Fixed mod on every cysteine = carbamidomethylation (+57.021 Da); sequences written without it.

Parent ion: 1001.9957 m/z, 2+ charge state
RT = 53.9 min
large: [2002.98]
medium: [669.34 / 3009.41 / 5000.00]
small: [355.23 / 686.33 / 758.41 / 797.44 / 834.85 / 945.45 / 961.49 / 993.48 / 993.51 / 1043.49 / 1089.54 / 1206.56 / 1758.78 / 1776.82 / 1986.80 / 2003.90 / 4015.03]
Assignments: y5 (669.34); y6 +K (797.44); y8 +EY (1089.54); y14 (1776.82); y15^2+ +L (945.45); b3 +ILQ (355.23); b6 +TDD (686.33); b9 +DLE (1043.49); b10 +Y (1206.56); y14-H2O (1758.78); prec-NH3^2+ (993.48); prec (2002.98)
What it could be: {"ILQTDDDLEYKPSYFR": "99%"}
Mods: none
Backbone bonds with an ion: 8 of 15
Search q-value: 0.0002

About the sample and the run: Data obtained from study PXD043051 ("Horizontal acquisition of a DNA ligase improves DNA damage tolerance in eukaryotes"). Sample: Adineta vaga. Sample conditions: material: whole animal soluble protein extract. The peptides result from digestion with trypsin. The mass spectrometer was timsTOF Pro.